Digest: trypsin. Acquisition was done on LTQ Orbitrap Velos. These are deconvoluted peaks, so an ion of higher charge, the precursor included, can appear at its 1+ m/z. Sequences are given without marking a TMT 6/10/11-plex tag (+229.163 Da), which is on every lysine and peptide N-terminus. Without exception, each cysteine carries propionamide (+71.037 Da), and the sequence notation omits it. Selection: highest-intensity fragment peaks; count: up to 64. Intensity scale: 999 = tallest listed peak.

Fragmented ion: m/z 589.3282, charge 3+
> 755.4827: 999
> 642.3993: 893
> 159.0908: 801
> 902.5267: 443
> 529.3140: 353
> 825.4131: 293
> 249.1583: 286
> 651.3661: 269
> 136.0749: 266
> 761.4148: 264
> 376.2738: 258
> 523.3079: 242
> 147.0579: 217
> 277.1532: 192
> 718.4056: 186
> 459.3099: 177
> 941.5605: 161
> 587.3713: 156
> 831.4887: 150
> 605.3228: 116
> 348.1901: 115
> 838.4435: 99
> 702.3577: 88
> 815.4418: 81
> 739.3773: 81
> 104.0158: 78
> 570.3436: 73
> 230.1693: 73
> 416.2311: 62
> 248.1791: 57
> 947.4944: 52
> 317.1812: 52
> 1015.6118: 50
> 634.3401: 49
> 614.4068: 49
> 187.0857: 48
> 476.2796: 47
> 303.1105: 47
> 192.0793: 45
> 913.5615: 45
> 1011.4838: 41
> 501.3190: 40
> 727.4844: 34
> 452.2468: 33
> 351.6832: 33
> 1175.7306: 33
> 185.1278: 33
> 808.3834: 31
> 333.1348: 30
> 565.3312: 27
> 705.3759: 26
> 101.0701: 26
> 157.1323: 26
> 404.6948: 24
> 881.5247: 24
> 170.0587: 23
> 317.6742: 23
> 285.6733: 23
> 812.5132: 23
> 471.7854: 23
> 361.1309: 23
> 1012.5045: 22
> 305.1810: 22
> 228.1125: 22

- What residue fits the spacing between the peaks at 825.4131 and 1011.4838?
  Gap: 186.0707 | Match: tryptophan (W) | Residue mass: 186.0793

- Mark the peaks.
  376.27: y1 +K
523.31: y2 +M[Oxidation]
651.37: y3 +Q
825.41: y4 +C
1011.48: y5 +W
416.23: b2 +DA
529.31: b3 +L
642.40: b4 +L
755.48: b5 +L
941.56: b6 +W
459.31: y2-CH4SO
587.37: y3-CH4SO
634.34: y3-NH3
317.67: y3-NH3++
761.41: y4-CH4SO
808.38: y4-NH3
404.69: y4-NH3++
947.49: y5-CH4SO
501.32: a3
614.41: a4
727.48: a5
913.56: a6
157.13: int AL-CO
185.13: int AL
303.11: int CQ
333.13: int WC-CO
361.13: int WC
101.07: Q immonium
159.09: W immonium
230.17: intact tag

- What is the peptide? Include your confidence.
  DALLLWCQM[Oxidation]K
Posterior probability: 0.99
Close rivals: none